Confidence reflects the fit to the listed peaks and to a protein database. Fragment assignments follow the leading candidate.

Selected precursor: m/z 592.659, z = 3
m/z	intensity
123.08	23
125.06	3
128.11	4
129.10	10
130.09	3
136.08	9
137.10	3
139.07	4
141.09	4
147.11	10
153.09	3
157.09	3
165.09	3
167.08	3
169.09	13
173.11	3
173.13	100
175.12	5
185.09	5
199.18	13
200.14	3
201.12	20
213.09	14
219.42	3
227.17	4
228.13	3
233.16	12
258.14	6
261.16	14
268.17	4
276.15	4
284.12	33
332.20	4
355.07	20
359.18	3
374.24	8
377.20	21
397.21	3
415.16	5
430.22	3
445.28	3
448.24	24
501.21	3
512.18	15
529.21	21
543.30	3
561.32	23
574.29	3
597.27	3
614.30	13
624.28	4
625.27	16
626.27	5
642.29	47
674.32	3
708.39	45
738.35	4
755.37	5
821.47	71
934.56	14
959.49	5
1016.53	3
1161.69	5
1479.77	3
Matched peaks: 147.11 is y1, 276.15 is y2, 377.20 is y3, 448.24 is y4, 561.32 is y5, 708.39 is y6, 821.47 is y7, 934.56 is y8, 1161.69 is y10, 201.12 is b2, 129.10 is y1-18, 130.09 is y1-17, 258.14 is y2-18, 430.22 is y4-18, 597.27 is b6-18, 173.13 is a2, 185.09 is PD-28 internal, 199.18 is LI-28 internal, 200.14 is NL-28 internal, 213.09 is PD internal, 227.17 is LI internal, 228.13 is NL internal, 233.16 is LF-28 internal, 261.16 is LF internal, 284.12 is PDA internal, 332.20 is FLA internal, 374.24 is ILF internal, 397.21 is IPDA internal, 415.16 is PDAM internal, 445.28 is LFLA internal, 529.21 is PDAMN internal, 642.29 is PDAMNL internal
First choice: SIPDAMNLILFLATEK
Reliability: almost certain, 99%
Next best: none
Modifications: none | Chemical formula: C81H134N18O24S | Theoretical neutral mass: 1774.9539 Da | Matched intensity: 73% | Cleavages seen: 10 of 15 | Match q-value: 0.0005 | Stretches of unproven order: S1-I2, P3-M6, N7-L8

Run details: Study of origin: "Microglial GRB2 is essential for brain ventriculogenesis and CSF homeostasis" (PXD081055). In terms of species, the sample is from Mus musculus. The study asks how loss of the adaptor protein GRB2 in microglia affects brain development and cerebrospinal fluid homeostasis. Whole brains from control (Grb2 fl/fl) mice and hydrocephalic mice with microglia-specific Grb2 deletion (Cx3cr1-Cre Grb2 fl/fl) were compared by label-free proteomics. Enzyme: trypsin. Fragment spectra were generated by HCD and measured on Q Exactive Plus.